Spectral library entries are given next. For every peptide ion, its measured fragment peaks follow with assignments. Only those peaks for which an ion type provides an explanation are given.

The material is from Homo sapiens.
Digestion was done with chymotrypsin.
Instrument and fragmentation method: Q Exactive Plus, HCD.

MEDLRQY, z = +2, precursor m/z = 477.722
	101.071 | 3 Imm-Q
	102.055 | 6 Imm-E
	104.053 | 89 Imm-M
	112.087 | 2 Imm-R-NH3
	136.076 | 25 Imm-Y
	182.081 | 12 y1+
	233.095 | 59 a2+
	245.077 | 3 internal ED
	261.090 | 24 b2+
	270.191 | 4 internal LR
	292.129 | 3 y2-H2O+
	293.113 | 7 y2-NH3+
	310.140 | 3 y2+
	376.117 | 9 b3+
	449.214 | 6 y3-NH3+
	466.241 | 13 y3+
	513.275 | 3 internal DLRQ
	514.263 | 5 internal EDLR
	562.296 | 4 y4-NH3+
	579.324 | 79 y4+
	677.325 | 4 y5-NH3+
	694.351 | 100 y5+
	773.363 | 3 b6+
	805.381 | 11 y6-H2O+
	823.393 | 73 y6+
Probability correct: 0.99

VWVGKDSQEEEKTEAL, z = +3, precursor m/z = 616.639
	102.055 | 6 Imm-E
	132.102 | 33 y1+
	159.092 | 25 Imm-W
	186.124 | 16 internal GK
	203.102 | 6 internal TE-CO
	203.139 | 17 y2+
	216.097 | 6 internal SQ
	231.097 | 12 internal TE
	258.160 | 90 a2+
	286.155 | 100 b2+
	301.150 | 5 internal GKD
	302.134 | 8 internal TEA
	400.218 | 12 internal VGKD
	430.229 | 7 internal KTEA
	488.238 | 5 internal EEKT
	561.326 | 10 y5+
	631.277 | 5 y11-NH3++
	690.370 | 8 y6+
	703.832 | 9 y12++
	723.340 | 8 y13-H2O++
	723.831 | 6 y13-NH3++
	732.346 | 36 y13++
	772.875 | 14 y14-H2O++
	773.375 | 17 y14-H2O++ isotope
	781.879 | 79 y14++
	819.407 | 8 y7+
	874.918 | 15 y15++
	875.419 | 22 y15++ isotope
	948.453 | 10 y8+
	1163.541 | 8 y10+
	1278.570 | 8 y11+
Probability correct: 0.99

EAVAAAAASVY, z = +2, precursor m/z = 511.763
	102.055 | 9 a1+
	136.076 | 64 Imm-Y
	143.082 | 6 internal AA
	159.113 | 12 internal SV-CO
	169.097 | 5 internal SV-H2O
	173.092 | 9 a2+
	182.081 | 100 y1+
	187.107 | 8 internal SV
	201.087 | 18 b2+
	214.118 | 16 internal AAA
	242.149 | 5 internal AVA
	281.149 | 15 y2+
	282.145 | 16 b3-H2O+
	285.155 | 9 internal AAAA
	300.155 | 6 b3+
	313.186 | 6 internal AVAA
	353.182 | 18 b4-H2O+
	371.193 | 5 b4+
	424.218 | 23 b5-H2O+
	442.229 | 12 b5+
	495.256 | 27 b6-H2O+
	566.293 | 17 b7-H2O+
	584.303 | 26 b7+
	655.343 | 12 b8+
	724.356 | 12 b9-H2O+
Probability correct: 0.99

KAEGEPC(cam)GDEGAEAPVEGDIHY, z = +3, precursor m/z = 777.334
	102.055 | 22 Imm-E
	110.071 | 19 Imm-H
	129.066 | 9 internal GA
	169.133 | 26 internal PV-CO
	187.071 | 7 internal EG
	197.128 | 17 internal PV
	201.087 | 17 internal AE
	251.150 | 9 internal IH
	302.097 | 6 internal GDE
	319.140 | 45 y2+
	326.170 | 10 internal PVE
	329.182 | 6 b3+
	387.150 | 6 internal AEGE
	430.138 | 20 internal PC(cam)GD
	432.224 | 20 y3+
	465.221 | 55 y8++
	497.235 | 8 b5-H2O+
	498.218 | 22 b5-NH3+
	500.741 | 11 y9++
	515.246 | 50 b5+
	537.216 | 7 b10++
	559.180 | 13 internal PC(cam)GDE
	565.725 | 17 b11++
	601.242 | 16 b12++
	604.272 | 22 y5+
	616.204 | 11 internal PC(cam)GDEG
	665.766 | 10 b13++
	715.304 | 9 y6-H2O+
	733.314 | 30 y6+
	772.336 | 9 b7+
	832.383 | 15 y7+
	929.435 | 100 y8+
	944.376 | 15 b9+
	1000.472 | 22 y9+
	1073.413 | 13 b10+
	1129.509 | 9 y10+
	1201.477 | 15 b12+
	1202.481 | 15 b12+ isotope
	1330.520 | 10 b13+
	1331.525 | 12 b13+ isotope
	1401.559 | 14 b14+
	1402.565 | 19 b14+ isotope
Probability correct: 0.99

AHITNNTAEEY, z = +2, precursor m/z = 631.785
	102.055 | 43 Imm-E
	110.071 | 25 Imm-H
	136.075 | 52 Imm-Y
	173.091 | 8 internal TA
	182.081 | 100 y1+
	201.086 | 20 internal AE
	209.103 | 33 b2+
	216.097 | 5 internal TN
	231.097 | 9 internal EE-CO
	241.081 | 19 internal EE-H2O
	251.150 | 10 internal HI
	259.092 | 25 internal EE
	293.112 | 88 y2-H2O+
	311.123 | 8 y2+
	322.186 | 29 b3+
	326.163 | 6 b6++
	330.131 | 6 internal AEE
	367.682 | 43 b7-H2O++
	376.687 | 14 b7++
	403.202 | 15 b8-H2O++
	422.156 | 6 y3-H2O+
	423.235 | 9 b4+
	519.267 | 7 b5-H2O+
	537.277 | 9 b5+
	651.319 | 23 b6+
	734.356 | 17 b7-H2O+
	752.364 | 23 b7+
	795.406 | 5 a8+
	805.393 | 15 b8-H2O+
	806.383 | 11 b8-NH3+
	823.404 | 27 b8+
	924.450 | 5 a9+
	934.434 | 5 b9-H2O+
	935.420 | 11 b9-NH3+
	952.445 | 39 b9+
	1081.486 | 17 b10+
Probability correct: 0.99